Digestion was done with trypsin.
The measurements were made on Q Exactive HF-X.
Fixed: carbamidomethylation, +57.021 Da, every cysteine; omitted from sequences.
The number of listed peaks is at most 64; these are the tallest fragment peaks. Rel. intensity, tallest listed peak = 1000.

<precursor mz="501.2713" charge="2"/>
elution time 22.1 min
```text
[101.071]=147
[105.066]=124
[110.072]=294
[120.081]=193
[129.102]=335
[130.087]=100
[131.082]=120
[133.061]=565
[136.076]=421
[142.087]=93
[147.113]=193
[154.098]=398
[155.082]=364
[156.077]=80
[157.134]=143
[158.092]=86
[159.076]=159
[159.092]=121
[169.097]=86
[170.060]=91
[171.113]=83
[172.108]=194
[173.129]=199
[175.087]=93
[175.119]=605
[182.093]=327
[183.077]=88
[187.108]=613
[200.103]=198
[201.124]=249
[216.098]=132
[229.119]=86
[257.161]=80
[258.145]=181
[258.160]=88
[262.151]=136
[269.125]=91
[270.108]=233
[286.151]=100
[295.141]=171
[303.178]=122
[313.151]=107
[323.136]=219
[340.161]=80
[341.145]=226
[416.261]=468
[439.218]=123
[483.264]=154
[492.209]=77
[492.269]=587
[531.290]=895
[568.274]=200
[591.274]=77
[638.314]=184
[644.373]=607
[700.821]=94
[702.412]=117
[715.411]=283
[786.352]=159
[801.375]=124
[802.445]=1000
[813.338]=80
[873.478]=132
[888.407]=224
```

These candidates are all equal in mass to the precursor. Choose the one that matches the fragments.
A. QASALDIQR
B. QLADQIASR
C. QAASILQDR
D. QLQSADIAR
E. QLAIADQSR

Choose A, QASALDIQR. The b and y ions that match come to 9 for A, 3 for B, 6 for C, 2 for D and 3 for E.

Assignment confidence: secure
Explained peaks: a1 101.071, internal-AS-CO 131.082, y1-NH3 158.092, internal-AS 159.076, a2 172.108, y1 175.119, b2-H2O 182.093, b2-NH3 183.077, b2 200.103, internal-LD 229.119, b3-H2O 269.125, b3-NH3 270.108, y2-NH3 286.151, y2 303.178, b4-H2O 340.161, b4-NH3 341.145, y3 416.261, p-H2O^2 492.269, y4 531.290, b6-H2O 568.274, y5 644.373, y6 715.411, y7 802.445, y8 873.478
Probably mixed in: ISYAQYEK, charge 2, m/z 501.25; its peaks: y1 147.113, b2 201.124, y3 439.218, y5 638.314, y6 801.375, y7 888.407